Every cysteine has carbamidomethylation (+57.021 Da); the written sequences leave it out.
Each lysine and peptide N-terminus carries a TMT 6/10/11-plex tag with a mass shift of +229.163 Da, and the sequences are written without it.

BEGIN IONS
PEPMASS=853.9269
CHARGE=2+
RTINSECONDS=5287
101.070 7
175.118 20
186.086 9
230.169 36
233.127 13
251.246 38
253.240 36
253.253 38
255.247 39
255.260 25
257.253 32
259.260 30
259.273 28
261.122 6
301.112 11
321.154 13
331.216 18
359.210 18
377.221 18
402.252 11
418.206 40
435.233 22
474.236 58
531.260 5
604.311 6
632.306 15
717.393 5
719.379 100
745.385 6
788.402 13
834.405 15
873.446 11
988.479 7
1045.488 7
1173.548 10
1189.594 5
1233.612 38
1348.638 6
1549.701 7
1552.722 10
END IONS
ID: EN[Deamidated]GTIQN[Deamidated]GQVPYR
Estimated probability: 0.99
Monoisotopic mass: 1705.8474 Da | Precursor error: -4.8 ppm | Bond coverage: 11 of 12 | Taxon: Mytilus galloprovincialis
Peak identities: 101.070: immonium Q, 175.118: y1+, 186.086: internal GQ, 230.169: tag ion, 233.127: internal PY-CO, 261.122: internal PY, 301.112: internal QN[Deamidated]G, 321.154: y2-NH3+, 331.216: a1+, 359.210: b1+, 418.206: y3-NH3+, 435.233: y3+, 474.236: b2+, 531.260: b3+, 604.311: a4+, 632.306: b4+, 717.393: a5+, 719.379: y6+, 745.385: b5+, 834.405: y7+, 873.446: b6+, 988.479: b7+, 1045.488: b8+, 1173.548: b9+, 1233.612: y11+, 1348.638: y12+

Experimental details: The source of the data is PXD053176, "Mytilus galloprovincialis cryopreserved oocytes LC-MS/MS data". The biological source of the sample is Mytilus galloprovincialis. The sample: material: oocytes; multiplexed conditions: seawater control, DMSO 1.5 M, ethylene glycol 1.5 M, each cryoprotectant with flash freezing or monitored slow freezing; fraction: 1. The digestion used trypsin. Acquisition instrument: LTQ Orbitrap Elite.